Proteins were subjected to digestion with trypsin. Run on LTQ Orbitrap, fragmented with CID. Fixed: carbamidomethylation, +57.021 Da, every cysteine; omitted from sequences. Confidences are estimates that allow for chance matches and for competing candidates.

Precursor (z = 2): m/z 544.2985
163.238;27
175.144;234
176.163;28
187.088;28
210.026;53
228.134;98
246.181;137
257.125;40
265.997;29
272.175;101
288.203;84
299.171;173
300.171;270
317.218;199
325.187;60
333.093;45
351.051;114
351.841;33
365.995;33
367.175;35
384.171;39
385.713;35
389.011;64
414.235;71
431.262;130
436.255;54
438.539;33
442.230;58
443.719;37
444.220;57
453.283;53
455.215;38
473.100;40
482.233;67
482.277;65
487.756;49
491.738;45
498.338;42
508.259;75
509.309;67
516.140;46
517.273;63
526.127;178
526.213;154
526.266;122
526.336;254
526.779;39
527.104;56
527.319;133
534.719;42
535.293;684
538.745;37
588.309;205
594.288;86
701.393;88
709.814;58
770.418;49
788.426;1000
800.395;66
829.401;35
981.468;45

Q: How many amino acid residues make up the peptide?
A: Residues: 9.

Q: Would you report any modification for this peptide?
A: No, none.

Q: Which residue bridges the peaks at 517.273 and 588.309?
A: Gap: 71.036 | Match: alanine (A) | Residue mass: 71.037

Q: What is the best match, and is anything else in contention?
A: LWSIANDLR - almost certain

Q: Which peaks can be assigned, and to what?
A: 272.175 a2, 288.203 y2, 299.171 internal IAN, 300.171 b2, 385.713 y7-H2O(2+), 482.277 b4-H2O, 487.756 y8(2+), 517.273 y4, 535.293 parent-H2O(2+), 588.309 y5, 701.393 y6, 770.418 y7-H2O, 788.426 y7, 800.395 b7

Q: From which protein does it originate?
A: site-specific DNA-methyltransferase (adenine-specific) (DQU50_05650, A0A2W2NUY4), residues 79 to 87 (shared; other genes: 39).